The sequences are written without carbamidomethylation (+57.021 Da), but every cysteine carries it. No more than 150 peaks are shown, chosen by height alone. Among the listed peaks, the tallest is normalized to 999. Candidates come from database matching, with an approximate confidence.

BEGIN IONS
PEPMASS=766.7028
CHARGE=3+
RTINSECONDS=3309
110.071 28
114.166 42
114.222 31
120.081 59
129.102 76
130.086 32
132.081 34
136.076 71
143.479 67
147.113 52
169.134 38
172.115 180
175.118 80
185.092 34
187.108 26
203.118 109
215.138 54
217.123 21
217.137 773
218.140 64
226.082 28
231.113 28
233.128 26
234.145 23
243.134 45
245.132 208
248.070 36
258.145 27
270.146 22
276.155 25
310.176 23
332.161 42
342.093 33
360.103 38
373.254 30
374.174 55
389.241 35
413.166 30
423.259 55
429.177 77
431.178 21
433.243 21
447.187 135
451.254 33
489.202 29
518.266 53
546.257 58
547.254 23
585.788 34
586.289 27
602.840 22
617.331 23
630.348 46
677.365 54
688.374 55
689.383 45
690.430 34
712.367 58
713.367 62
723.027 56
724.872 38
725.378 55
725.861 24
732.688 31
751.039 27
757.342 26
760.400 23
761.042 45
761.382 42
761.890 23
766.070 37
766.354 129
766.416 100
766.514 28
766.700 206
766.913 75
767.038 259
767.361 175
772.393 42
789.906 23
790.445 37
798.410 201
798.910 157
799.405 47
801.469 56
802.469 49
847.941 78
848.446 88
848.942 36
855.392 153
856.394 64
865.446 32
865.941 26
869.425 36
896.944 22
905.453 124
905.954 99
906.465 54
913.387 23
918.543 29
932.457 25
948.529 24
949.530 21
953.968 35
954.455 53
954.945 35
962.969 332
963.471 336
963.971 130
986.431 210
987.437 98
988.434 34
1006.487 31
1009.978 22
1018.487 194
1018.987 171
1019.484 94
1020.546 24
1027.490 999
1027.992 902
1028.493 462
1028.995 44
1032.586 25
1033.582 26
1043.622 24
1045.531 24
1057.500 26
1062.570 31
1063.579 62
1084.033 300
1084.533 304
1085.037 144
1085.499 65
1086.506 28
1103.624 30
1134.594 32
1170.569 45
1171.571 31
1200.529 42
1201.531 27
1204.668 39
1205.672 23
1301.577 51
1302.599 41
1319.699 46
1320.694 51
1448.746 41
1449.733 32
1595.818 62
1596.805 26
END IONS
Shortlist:
  MLEDDVFEDTANKICKLEK (99%)
Modified residues: only the fixed ones
Matched intensity: 65%
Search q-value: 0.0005
Protein's organism: Caenorhabditis elegans
Precursor neutral mass: 2297.087 Da
Peaks accounted for: imm. F (120.08); y1-H2O (129.10); y1-NH3 (130.09); y1 (147.11); internal-LE-CO (215.14); a2 (217.14); a2 M+1 (218.14); internal-LE (243.13); b2 (245.13); y2-H2O (258.15); y2 (276.16); internal-EDD-H2O (342.09); internal-EDD (360.10); b3 (374.17); y3 (389.24); b4 (489.20); y10++ (602.84); y5 (677.37); y18+++ (723.03); y12++ (724.87); y12++ M+1 (725.38); precursor+++ (766.70); precursor+++ M+1 (767.04); y6 (790.45); y13++ (798.41); y13++ M+1 (798.91); y13++ M+2 (799.41); y14++ (847.94); y14++ M+1 (848.45); y14++ M+2 (848.94); y15-NH3++ (896.94); y15++ (905.45); y15++ M+1 (905.95); y7 (918.54); y16-H2O++ (953.97); y16-NH3++ (954.46); y16++ (962.97); y16++ M+1 (963.47); y16++ M+2 (963.97); y17-H2O++ (1018.49); y17-H2O++ M+1 (1018.99); y17-H2O++ M+2 (1019.48); y17++ (1027.49); y17++ M+1 (1027.99); y17++ M+2 (1028.49); y17++ M+3 (1029.00); y8 (1032.59); y8 M+1 (1033.58); y18++ (1084.03); y18++ M+1 (1084.53); y18++ M+2 (1085.04); y9 (1103.62); y10 (1204.67); y10 M+1 (1205.67); y11 (1319.70); y11 M+1 (1320.69); y12 (1448.75); y13 (1595.82)

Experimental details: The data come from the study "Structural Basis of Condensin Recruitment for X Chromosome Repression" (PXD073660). This one is from Caenorhabditis elegans. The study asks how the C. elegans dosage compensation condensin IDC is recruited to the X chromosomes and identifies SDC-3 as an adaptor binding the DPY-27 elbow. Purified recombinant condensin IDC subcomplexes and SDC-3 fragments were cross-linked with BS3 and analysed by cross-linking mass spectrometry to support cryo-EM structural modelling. The sample: treatment: BS3 cross-linking; dose: 0.5 mM BS3; extract: in-gel trypsin digest of cross-linked bands. Protease for the digest: trypsin. MS/MS acquired on Orbitrap Ascend.